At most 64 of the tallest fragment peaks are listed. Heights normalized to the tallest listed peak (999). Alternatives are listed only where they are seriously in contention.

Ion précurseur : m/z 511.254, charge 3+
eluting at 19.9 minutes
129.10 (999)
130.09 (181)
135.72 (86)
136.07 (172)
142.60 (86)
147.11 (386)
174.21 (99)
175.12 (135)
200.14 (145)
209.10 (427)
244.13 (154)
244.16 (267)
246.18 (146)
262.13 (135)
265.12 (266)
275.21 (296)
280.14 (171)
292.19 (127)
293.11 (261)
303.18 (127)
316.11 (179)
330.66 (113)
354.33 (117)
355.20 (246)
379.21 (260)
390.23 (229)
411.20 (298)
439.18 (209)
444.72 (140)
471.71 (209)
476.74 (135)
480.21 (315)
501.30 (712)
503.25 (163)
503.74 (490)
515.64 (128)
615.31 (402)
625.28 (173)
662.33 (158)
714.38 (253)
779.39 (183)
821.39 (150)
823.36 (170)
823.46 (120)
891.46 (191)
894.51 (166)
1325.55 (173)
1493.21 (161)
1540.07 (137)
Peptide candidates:
1. HAAVMDKYDPEKK, very strong, 99%
Modifications: none
Formula: C67H106N18O21S
Theoretical neutral mass: 1530.7501 Da
Protein's organism: Flavobacterium johnsoniae
Precursor neutral mass: 1530.740 Da
Order not fixed by the main ion series: H1-A2, M5-D6, Y8-D9, P10-E11
Peak assignments:
mz,ion
129.10,y(1)-18
130.09,y(1)-17
136.07,immonium Y
147.11,y(1)
209.10,b(2)
262.13,b(3)-18
275.21,y(2)
280.14,b(3)
355.20,PEK internal
379.21,b(4)
501.30,y(4)
625.28,b(6)
662.33,y(11)(2+)
779.39,y(6)

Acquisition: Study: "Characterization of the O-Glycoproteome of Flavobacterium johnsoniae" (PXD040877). The sample was prepared from Flavobacterium johnsoniae UW101. The peptides result from digestion with trypsin. Instrument: Orbitrap Fusion Lumos.